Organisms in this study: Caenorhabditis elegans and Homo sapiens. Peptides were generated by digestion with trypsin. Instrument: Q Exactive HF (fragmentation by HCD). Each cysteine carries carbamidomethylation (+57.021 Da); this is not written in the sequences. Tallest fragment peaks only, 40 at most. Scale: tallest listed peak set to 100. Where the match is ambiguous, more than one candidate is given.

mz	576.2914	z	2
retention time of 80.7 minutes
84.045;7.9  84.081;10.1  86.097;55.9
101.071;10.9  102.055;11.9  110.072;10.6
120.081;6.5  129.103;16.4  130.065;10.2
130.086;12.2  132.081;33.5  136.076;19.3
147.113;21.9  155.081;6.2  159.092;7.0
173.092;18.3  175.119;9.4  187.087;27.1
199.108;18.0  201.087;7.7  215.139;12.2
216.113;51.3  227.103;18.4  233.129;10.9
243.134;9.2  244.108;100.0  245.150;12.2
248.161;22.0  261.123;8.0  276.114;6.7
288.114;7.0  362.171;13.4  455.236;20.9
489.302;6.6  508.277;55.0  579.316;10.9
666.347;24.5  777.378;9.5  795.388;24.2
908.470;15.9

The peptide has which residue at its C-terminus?
Lysine, K.

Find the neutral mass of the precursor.
Taking the proton mass 1.00728 off the m/z and then multiplying by 2 gives 1150.568 Da.

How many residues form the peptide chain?
The peptide has 10 residues.

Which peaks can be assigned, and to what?
| m/z | ion |
|---|---|
| 147.113 | y1 |
| 248.161 | y2 |
| 508.277 | y4 |
| 579.316 | y5 |
| 666.347 | y6 |
| 795.388 | y7 |
| 908.470 | y8 |
| 244.108 | b2 |
| 129.103 | y1-H2O |
| 130.086 | y1-NH3 |
| 777.378 | y7-H2O |
| 216.113 | a2 |
| 215.139 | IE-CO internal |
| 233.129 | PY-CO internal |
| 243.134 | IE internal |
| 261.123 | PY internal |
| 362.171 | PYT internal |
| 84.045 | Imm-E-H2O |
| 84.081 | Imm-K-NH3 |
| 86.097 | Imm-L/I |
| 102.055 | Imm-E |
| 136.076 | Imm-Y |
| 159.092 | Imm-W |

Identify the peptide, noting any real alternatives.
* GWIESAPYTK (very high, 99%)

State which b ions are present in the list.
b2.